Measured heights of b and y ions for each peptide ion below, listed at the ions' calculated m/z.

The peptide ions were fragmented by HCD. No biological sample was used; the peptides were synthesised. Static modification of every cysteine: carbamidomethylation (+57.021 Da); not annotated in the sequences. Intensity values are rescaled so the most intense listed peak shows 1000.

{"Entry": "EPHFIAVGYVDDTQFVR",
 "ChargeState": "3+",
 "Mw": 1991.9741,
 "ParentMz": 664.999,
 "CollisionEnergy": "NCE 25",
 "x": [880.416, 1014.504, 851.441, 765.389, 979.484, 507.756, 650.362, 421.256, 794.420, 175.119, 490.246, 549.314, 695.351, 557.290, 274.187, 426.224, 1199.569, 571.777, 600.288, 624.314, 1113.573, 440.712, 325.685, 397.713, 511.230, 649.822, 722.841, 786.870, 860.404, 1142.548, 383.198, 614.803],
 "rel_int": [1000, 380, 310, 260, 220, 200, 170, 150, 150, 140, 140, 140, 90, 70, 60, 50, 50, 40, 40, 40, 40, 30, 20, 20, 20, 20, 20, 20, 20, 20, 10, 10],
 "label": ["y7", "b9", "b8", "y6", "y8", "b9(2+)", "y5", "y3", "b7", "y1", "y8(2+)", "y4", "b6", "b10(2+)", "y2", "b8(2+)", "y10", "y9(2+)", "y10(2+)", "b5", "b10", "y7(2+)", "y5(2+)", "b7(2+)", "b4", "y11(2+)", "b13(2+)", "b14(2+)", "b15(2+)", "y9", "y6(2+)", "b11(2+)"]}

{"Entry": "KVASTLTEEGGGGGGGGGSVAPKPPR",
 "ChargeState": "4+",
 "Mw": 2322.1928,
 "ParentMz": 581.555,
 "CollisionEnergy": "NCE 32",
 "x": [682.855, 568.812, 540.301, 594.372, 597.323, 369.224, 511.791, 625.834, 654.344, 665.409, 483.280, 600.372, 830.462, 701.419, 747.376, 454.769, 487.287, 959.504, 379.544, 764.478, 398.551, 575.283, 297.690, 299.208, 333.208, 360.537, 175.119, 351.213, 417.558, 272.172, 341.530, 1016.526, 426.259, 811.898, 908.531, 965.553, 1022.574, 386.240, 851.510, 228.171, 382.742, 436.565, 480.256, 508.767, 1073.547, 455.573, 497.319, 537.277, 862.422, 1079.596, 1130.569, 415.735, 1136.617, 565.788],
 "rel_int": [1000, 980, 930, 910, 830, 790, 690, 680, 590, 480, 420, 370, 350, 250, 240, 170, 140, 130, 110, 110, 100, 100, 90, 90, 90, 90, 80, 80, 80, 70, 70, 70, 60, 60, 60, 60, 60, 50, 50, 40, 40, 40, 40, 40, 40, 30, 30, 30, 30, 30, 30, 20, 20, 10],
 "label": ["y17(2+)", "y13(2+)", "y12(2+)", "y5", "y14(2+)", "y3", "y11(2+)", "y15(2+)", "y16(2+)", "y6", "y10(2+)", "b6", "b8", "b7", "y18(2+)", "y9(2+)", "b5", "b9", "y13(3+)", "y7", "y14(3+)", "y20(3+)", "y5(2+)", "b3", "y6(2+)", "y12(3+)", "y1", "b7(2+)", "y15(3+)", "y2", "y11(3+)", "b10", "y8(2+)", "y19(2+)", "y9", "y10", "y11", "b4", "y8", "b2", "y7(2+)", "y16(3+)", "b9(2+)", "b10(2+)", "b11", "y17(3+)", "y4", "b11(2+)", "y20(2+)", "y12", "b12", "b8(2+)", "y13", "b12(2+)"]}

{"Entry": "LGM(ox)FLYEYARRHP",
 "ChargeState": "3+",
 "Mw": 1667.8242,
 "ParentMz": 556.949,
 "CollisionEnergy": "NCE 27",
 "x": [778.377, 676.349, 602.815, 749.867, 546.273, 318.148, 171.113, 400.220, 464.741, 116.071, 465.217, 578.301, 777.388, 253.130, 741.364],
 "rel_int": [1000, 900, 430, 350, 340, 160, 130, 50, 40, 30, 30, 20, 20, 10, 10],
 "label": ["y12(2+)", "y10(2+)", "y9(2+)", "y11(2+)", "y8(2+)", "b3", "b2", "y6(2+)", "y7(2+)", "y1", "b4", "b5", "b12(2+)", "y2", "b6"]}

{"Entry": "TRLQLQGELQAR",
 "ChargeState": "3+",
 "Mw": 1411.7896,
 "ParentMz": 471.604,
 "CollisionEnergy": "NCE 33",
 "x": [673.363, 499.299, 487.299, 612.383, 374.215, 175.119, 246.156, 250.153, 616.341, 801.421, 371.240, 258.156, 740.441, 306.695, 797.463, 926.505, 244.153, 370.724, 399.235, 914.505],
 "rel_int": [1000, 940, 490, 380, 280, 150, 140, 140, 140, 140, 120, 90, 80, 60, 60, 50, 40, 20, 20, 20],
 "label": ["y6", "b4", "y4", "b5", "y3", "y1", "y2", "b4(2+)", "y5", "y7", "b3", "b2", "b6", "b5(2+)", "b7", "b8", "y4(2+)", "b6(2+)", "b7(2+)", "y8"]}

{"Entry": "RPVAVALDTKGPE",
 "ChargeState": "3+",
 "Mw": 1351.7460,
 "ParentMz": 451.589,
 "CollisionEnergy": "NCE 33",
 "x": [594.372, 523.335, 424.267, 646.304, 531.277, 430.230, 302.135, 245.113, 759.388, 353.230, 297.690, 830.425, 262.171, 707.456, 380.198, 148.060, 254.161, 354.232, 822.483, 554.827],
 "rel_int": [1000, 830, 780, 510, 300, 200, 190, 130, 120, 80, 60, 60, 40, 40, 30, 20, 20, 20, 20, 10],
 "label": ["b6", "b5", "b4", "y6", "y5", "y4", "y3", "y2", "y7", "b3", "b6(2+)", "y8", "b5(2+)", "b7", "y7(2+)", "y1", "b2", "b7(2+)", "b8", "b11(2+)"]}

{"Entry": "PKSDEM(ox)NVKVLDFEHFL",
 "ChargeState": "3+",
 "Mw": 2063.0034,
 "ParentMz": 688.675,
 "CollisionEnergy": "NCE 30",
 "x": [920.451, 226.155, 919.935, 824.898, 279.170, 416.229, 917.403, 1019.520, 807.367, 572.787, 983.983, 893.427, 1147.615, 686.842, 132.102, 818.335, 760.377, 523.253, 629.329, 313.187, 557.257, 680.867, 818.906, 574.311, 545.272, 876.419, 409.671, 623.845, 279.132, 704.292, 1045.498, 459.205],
 "rel_int": [1000, 840, 620, 560, 510, 500, 320, 270, 260, 250, 250, 220, 220, 210, 170, 140, 130, 100, 100, 90, 90, 90, 90, 80, 70, 70, 60, 60, 50, 50, 50, 40],
 "label": ["y7", "b2", "y15(2+)", "b14(2+)", "y2", "y3", "b8", "y8", "y6", "b10(2+)", "y16(2+)", "b15(2+)", "y9", "b12(2+)", "y1", "b7", "b13(2+)", "b9(2+)", "b11(2+)", "b3", "b5", "y11(2+)", "y13(2+)", "y9(2+)", "y4", "y14(2+)", "b7(2+)", "y10(2+)", "b5(2+)", "b6", "b9", "b8(2+)"]}

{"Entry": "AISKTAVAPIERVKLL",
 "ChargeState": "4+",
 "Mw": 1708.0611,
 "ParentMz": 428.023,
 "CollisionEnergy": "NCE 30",
 "x": [484.319, 967.630, 519.837, 132.102, 272.160, 655.414, 757.493, 245.186, 572.340, 185.128, 508.987, 323.215, 1038.667, 870.577, 604.890, 671.409, 569.371, 479.977, 400.255, 546.682, 373.281, 435.792, 541.316, 501.303, 628.450, 742.446, 1137.735, 187.144, 379.250, 762.977, 413.247, 719.461],
 "rel_int": [1000, 420, 380, 270, 250, 190, 180, 170, 170, 160, 150, 130, 130, 110, 100, 100, 90, 80, 60, 60, 50, 40, 40, 30, 30, 30, 30, 20, 20, 20, 10, 10],
 "label": ["y8(2+)", "y8", "y9(2+)", "y1", "b3", "y12(2+)", "y6", "y2", "b6", "b2", "y14(3+)", "y8(3+)", "y9", "y7", "y11(2+)", "b7", "y10(2+)", "y13(3+)", "b4", "y15(3+)", "y3", "y7(2+)", "b11(2+)", "b5", "y5", "b8", "y10", "y3(2+)", "y6(2+)", "y14(2+)", "b12(3+)", "y13(2+)"]}